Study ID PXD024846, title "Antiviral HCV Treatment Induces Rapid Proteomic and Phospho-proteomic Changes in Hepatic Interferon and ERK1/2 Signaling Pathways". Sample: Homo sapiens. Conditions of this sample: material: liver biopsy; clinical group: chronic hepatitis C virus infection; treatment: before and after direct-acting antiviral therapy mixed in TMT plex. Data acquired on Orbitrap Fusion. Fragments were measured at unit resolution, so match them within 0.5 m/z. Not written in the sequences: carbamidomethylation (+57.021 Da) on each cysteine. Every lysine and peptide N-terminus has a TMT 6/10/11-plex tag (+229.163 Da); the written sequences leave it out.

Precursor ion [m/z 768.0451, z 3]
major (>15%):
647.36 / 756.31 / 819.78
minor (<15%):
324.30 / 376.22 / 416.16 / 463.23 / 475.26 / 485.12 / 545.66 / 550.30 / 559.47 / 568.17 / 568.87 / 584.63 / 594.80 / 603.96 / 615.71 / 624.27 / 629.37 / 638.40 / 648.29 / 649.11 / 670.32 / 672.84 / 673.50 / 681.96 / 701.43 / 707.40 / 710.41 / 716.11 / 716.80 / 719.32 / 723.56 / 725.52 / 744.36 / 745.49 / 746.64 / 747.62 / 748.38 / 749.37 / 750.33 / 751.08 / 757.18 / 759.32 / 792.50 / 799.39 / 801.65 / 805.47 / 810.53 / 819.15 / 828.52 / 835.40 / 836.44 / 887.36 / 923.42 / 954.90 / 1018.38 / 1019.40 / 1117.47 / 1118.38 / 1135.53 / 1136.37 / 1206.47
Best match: DAPTS(ph)PASVASSSSTPSSK [75%]; or DAPTSPAS(ph)VASSSSTPSSK [10%]; or DAPT(ph)SPASVASSSSTPSSK [10%]
The fragments leave the site open.
Taxon: Homo sapiens | Precursor neutral mass: 2301.113 Da
Fragment ions (top candidate):
- 376.22: y1
- 647.36: y4
- 324.30: y4²⁺
- 748.38: y5
- 835.40: y6
- 584.63: y10²⁺
- 603.96: b10²⁺
- 638.40: b11-H2O²⁺
- 681.96: b12-H2O²⁺
- 725.52: b13-H2O²⁺
- 819.15: b15-H2O²⁺
- 648.29: y4 isotope
- 749.37: y5 isotope
- 836.44: y6 isotope